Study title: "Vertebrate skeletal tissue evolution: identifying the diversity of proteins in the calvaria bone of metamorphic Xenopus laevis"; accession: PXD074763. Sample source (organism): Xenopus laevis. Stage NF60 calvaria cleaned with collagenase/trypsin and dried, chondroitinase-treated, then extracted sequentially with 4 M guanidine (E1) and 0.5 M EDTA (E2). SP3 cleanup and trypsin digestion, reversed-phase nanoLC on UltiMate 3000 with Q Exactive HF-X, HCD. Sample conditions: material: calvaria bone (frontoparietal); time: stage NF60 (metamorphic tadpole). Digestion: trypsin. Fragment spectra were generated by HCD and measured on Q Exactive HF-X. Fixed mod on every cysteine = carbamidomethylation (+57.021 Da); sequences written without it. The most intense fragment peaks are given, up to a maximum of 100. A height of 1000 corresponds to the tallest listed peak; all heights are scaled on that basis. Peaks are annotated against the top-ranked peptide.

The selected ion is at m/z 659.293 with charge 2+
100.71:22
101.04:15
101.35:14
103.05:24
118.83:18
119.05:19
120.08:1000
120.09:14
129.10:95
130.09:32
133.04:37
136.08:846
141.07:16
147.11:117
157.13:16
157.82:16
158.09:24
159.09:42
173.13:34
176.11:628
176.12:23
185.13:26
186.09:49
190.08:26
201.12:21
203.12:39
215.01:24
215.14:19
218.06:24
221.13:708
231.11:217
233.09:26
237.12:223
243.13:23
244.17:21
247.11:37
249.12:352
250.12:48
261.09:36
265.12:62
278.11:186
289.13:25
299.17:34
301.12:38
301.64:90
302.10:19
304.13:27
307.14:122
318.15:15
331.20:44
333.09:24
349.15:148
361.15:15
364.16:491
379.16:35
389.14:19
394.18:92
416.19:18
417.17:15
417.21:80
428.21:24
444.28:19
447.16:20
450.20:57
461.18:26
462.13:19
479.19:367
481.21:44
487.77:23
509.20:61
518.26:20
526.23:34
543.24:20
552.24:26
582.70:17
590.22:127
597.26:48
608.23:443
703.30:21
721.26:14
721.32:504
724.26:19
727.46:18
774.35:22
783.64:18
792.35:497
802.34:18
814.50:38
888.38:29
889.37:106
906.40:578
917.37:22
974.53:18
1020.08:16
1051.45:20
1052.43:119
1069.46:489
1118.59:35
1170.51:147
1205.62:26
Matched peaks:
y_1	147.11
y_2	307.14
y_3	364.16
y_4	479.19
y_5	608.23
y_6	721.32
y_7	792.35
y_8	906.40
y_9	1069.46
y_10	1170.51
b_2	249.12
b_4	526.23
b_5	597.26
y_1-H2O	129.10
y_1-NH3	130.09
y_2-H2O	289.13
y_4-H2O	461.18
y_5-H2O	590.22
y_6-H2O	703.30
y_7-H2O	774.35
y_8-H2O	888.38
y_8-NH3	889.37
y_9-H2O	1051.45
y_9-NH3	1052.43
b_2-H2O	231.11
b_3-H2O	394.18
b_4-NH3	509.20
a_2	221.13
internal AL-CO	157.13
internal AL	185.13
internal LE-CO	215.14
internal GC	218.06
internal TY-CO	237.12
internal LE	243.13
internal TY-H2O	247.11
internal YN-CO	250.12
internal TY	265.12
internal YN	278.11
internal NAL	299.17
internal EDG	302.10
internal DGC	333.09
internal YNA	349.15
internal TYN-H2O	361.15
internal TYN	379.16
internal NALE	428.21
internal TYNA	450.20
internal EDGC	462.13
imm(F)	120.08
imm(C(cam))	133.04
imm(Y)	136.08
Candidate: FTYNALEDGCK
Estimated probability: 0.99
Also possible: none found
Modifications: only the fixed ones
Formula: C57H84N14O20S
Calculated monoisotopic mass: 1316.5707 Da
Backbone bonds with an ion: 10 of 10
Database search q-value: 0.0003
Residues whose order the peaks leave open: none
Probably mixed in: LSSGCSGILISPK (2+, m/z 659.86): b_2 201.12, y_2 244.17, y_3 331.20, y_4 444.28, y_8 814.50, y_9 974.53, y_11 1118.59, y_12 1205.62